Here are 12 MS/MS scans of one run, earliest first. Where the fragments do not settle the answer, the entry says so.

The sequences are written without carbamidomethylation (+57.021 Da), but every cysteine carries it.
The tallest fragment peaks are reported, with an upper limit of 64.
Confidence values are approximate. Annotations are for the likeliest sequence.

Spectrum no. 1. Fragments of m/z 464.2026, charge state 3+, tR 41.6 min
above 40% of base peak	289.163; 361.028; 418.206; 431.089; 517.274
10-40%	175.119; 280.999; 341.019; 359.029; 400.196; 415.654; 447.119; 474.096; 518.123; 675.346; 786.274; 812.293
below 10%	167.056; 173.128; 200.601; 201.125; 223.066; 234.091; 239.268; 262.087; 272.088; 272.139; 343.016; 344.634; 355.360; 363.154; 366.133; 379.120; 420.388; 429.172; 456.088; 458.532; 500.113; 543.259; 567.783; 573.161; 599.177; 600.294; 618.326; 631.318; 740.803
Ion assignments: none made
Proposed sequence: no confident match

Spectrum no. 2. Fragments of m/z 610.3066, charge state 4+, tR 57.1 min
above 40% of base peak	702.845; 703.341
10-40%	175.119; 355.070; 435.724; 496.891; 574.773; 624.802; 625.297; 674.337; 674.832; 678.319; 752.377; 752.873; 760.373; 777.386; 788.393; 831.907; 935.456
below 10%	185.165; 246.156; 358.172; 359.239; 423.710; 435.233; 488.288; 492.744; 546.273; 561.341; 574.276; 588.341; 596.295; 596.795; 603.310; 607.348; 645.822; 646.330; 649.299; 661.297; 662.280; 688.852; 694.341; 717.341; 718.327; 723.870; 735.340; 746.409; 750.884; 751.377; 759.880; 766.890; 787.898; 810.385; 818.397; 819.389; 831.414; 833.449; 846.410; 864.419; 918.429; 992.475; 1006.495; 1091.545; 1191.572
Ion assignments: none made
Proposed sequence: no confident match

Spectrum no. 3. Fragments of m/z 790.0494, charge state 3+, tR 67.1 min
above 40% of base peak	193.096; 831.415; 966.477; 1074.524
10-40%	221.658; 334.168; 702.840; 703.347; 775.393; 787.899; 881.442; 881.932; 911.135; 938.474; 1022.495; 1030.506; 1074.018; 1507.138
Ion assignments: none made
Proposed sequence: unidentified

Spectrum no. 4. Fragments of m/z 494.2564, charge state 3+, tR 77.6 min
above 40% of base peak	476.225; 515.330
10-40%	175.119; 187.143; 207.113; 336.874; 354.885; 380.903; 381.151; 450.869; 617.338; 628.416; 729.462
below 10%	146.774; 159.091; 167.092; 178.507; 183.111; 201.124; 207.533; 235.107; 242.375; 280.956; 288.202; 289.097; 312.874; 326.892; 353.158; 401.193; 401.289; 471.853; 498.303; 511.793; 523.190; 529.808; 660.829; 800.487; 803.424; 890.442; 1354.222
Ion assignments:
| m/z | ion |
|---|---|
| 175.119 | y1 +R |
| 288.202 | y2 +L |
| 401.289 | y3 +L |
| 515.330 | y4 +N |
| 628.416 | y5 +L |
| 729.462 | y6 +T |
| 800.487 | y7 +A |
| 235.107 | b2 +AY |
| 523.190 | b4 +CQ |
| 498.303 | y4-17 |
| 207.113 | a2 |
Proposed sequence: AYCQSAATLNLLR, probability 0.99
Elemental formula: C63H105N19O20S; Precursor mass error: -2.0 ppm

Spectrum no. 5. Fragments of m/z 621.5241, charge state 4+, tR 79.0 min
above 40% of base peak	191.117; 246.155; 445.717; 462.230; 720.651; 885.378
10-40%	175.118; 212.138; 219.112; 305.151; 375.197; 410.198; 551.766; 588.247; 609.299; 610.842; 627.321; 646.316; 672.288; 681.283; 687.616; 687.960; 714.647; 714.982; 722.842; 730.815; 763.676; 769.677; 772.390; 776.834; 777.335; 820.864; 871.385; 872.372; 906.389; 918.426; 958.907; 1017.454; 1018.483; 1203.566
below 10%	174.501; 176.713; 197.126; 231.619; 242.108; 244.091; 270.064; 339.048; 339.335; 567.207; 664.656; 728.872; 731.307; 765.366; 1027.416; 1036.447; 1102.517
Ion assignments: none made
Proposed sequence: not identified

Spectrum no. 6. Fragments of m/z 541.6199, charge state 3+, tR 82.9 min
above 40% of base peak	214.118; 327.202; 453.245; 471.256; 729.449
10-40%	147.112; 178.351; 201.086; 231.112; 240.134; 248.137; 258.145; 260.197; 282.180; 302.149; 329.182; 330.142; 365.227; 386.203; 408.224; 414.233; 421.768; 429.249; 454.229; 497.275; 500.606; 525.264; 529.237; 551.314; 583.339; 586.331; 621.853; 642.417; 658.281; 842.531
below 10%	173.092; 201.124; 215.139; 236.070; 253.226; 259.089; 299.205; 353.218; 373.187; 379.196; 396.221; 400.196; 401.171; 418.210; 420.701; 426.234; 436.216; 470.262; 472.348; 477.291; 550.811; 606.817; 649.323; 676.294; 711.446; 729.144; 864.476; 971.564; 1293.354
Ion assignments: none made
Proposed sequence: none found

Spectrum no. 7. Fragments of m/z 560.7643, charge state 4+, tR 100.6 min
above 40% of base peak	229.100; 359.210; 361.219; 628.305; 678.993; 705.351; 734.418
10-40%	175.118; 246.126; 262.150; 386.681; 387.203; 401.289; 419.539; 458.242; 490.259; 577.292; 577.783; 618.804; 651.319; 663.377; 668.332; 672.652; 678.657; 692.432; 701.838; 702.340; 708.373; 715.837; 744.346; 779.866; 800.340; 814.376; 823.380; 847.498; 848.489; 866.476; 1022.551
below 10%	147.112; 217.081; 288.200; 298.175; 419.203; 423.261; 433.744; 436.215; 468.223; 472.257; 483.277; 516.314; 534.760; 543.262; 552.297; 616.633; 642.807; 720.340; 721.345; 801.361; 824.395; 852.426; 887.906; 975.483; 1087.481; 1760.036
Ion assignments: none made
Proposed sequence: no peptide assigned

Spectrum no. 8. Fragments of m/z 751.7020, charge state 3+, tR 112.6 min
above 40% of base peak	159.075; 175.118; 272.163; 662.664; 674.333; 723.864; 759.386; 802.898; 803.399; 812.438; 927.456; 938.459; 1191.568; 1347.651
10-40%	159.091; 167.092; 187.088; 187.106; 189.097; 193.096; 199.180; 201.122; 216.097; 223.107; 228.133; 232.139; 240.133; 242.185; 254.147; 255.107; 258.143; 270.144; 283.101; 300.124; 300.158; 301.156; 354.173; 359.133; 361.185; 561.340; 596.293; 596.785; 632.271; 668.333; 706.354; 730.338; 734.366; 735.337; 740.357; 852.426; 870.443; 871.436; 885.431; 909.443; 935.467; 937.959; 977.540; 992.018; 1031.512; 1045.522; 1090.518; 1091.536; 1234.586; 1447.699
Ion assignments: none made
Proposed sequence: no reliable match

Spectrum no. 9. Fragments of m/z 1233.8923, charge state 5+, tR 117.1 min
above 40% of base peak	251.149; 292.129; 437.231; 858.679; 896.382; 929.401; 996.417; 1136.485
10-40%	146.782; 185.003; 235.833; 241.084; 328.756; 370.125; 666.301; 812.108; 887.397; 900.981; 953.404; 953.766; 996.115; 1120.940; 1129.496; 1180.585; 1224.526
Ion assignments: none made
Proposed sequence: no confident match

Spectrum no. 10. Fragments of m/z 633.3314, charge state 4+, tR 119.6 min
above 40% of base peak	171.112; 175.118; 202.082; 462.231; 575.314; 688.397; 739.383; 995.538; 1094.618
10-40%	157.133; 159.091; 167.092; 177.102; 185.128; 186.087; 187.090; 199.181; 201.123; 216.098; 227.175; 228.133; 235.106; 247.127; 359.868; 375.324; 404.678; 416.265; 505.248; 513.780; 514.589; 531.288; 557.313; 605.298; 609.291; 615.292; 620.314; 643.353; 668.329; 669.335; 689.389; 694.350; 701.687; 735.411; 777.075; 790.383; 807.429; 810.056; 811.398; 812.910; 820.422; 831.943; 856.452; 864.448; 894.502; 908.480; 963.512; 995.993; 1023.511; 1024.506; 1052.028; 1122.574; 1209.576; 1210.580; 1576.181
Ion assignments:
| m/z | ion |
|---|---|
| 175.118 | y1 +R |
| 416.265 | y3 +QI |
| 531.288 | y4 +D |
| 694.350 | y5 +Y |
| 807.429 | y6 +L |
| 908.480 | y7 +T |
| 1023.511 | y8 +D |
| 1122.574 | y9 +V |
| 812.910 | y13(2+) |
| 1052.028 | y17(2+) |
| 701.687 | y17(3+) |
| 739.383 | y18(3+) +L |
| 777.075 | y19(3+) +L |
| 202.082 | b2 +SN |
| 1024.506 | y8+i |
Proposed sequence: SNLLLDIHLHDHVDTLYDQIR, probability 0.99
Elemental formula: C112H176N32O35; Precursor mass error: -0.4 ppm

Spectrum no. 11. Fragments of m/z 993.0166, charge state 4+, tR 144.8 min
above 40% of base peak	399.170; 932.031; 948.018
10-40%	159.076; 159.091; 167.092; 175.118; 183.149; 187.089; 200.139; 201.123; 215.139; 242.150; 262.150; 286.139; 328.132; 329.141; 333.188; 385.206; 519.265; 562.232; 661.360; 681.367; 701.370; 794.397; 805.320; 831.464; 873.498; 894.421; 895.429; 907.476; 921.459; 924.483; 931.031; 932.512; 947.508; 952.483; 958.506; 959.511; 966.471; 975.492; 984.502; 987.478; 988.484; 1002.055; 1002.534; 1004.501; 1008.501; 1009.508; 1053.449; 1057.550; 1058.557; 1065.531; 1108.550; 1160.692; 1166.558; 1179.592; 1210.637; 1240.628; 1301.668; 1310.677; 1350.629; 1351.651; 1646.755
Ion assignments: none made
Proposed sequence: unidentified

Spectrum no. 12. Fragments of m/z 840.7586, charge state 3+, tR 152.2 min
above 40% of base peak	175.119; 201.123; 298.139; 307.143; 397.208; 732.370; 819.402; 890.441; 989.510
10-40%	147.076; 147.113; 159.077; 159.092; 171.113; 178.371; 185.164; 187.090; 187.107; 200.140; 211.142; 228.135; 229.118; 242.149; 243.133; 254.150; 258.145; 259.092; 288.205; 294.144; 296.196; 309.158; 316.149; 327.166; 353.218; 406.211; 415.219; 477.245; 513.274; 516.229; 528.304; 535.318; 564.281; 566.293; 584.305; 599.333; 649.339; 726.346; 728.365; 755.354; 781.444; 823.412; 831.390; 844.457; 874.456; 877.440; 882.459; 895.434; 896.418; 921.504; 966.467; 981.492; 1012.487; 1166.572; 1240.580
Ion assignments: none made
Proposed sequence: not identified

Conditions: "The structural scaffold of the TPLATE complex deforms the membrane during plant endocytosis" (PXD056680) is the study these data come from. Sampled organism(s): Arabidopsis thaliana. The digestion used trypsin.